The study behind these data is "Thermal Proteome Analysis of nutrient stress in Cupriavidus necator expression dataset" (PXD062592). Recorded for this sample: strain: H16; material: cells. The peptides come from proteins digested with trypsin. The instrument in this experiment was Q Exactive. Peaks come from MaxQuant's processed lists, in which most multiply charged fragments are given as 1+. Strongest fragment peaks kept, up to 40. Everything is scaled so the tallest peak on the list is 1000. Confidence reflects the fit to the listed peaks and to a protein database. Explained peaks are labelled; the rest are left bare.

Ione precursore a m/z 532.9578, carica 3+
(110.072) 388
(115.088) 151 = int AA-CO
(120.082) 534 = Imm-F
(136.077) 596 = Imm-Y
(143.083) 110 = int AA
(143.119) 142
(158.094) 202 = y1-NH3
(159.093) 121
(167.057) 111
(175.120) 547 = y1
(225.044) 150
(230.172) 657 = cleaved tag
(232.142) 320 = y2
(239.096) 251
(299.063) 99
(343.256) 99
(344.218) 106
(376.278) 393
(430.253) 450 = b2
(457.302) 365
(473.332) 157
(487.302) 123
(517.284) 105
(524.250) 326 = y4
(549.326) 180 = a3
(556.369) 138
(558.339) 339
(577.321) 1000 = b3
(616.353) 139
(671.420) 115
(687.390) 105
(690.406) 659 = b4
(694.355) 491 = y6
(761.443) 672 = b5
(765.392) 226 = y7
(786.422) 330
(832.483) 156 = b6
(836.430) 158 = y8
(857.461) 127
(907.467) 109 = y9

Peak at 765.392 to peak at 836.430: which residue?
Gap: 71.038 | Match: alanine (A) | Residue mass: 71.037

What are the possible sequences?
{"[TMT6plex]-AEFIAAAGLYEGR": "99%"}